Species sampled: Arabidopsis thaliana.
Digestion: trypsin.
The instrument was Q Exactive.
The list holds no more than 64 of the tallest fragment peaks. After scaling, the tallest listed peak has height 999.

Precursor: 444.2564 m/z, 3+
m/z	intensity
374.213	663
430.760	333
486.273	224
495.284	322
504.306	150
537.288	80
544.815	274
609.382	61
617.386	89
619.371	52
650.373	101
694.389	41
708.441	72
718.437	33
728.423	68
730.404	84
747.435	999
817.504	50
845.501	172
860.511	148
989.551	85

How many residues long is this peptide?
Residue count: 11.

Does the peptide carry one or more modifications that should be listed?
The answer is no.

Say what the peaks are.
537.288 -> y4; 650.373 -> y5 +L; 747.435 -> y6 +P; 374.213 -> y6++; 860.511 -> y7 +L; 430.760 -> y7++; 989.551 -> y8 +E; 495.284 -> y8++; 544.815 -> y9++ +V; 730.404 -> y6-NH3; 486.273 -> y8-H2O++; 504.306 -> int(PLRH)

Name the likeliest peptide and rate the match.
ELVELPLRHPQ
Reliability: confident

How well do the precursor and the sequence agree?
Calc. m/z 444.2541, error +5.2 ppm.

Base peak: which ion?
The signal at m/z 747.435 is annotated y6: the last 6 residues (PLRHPQ), charge 1+.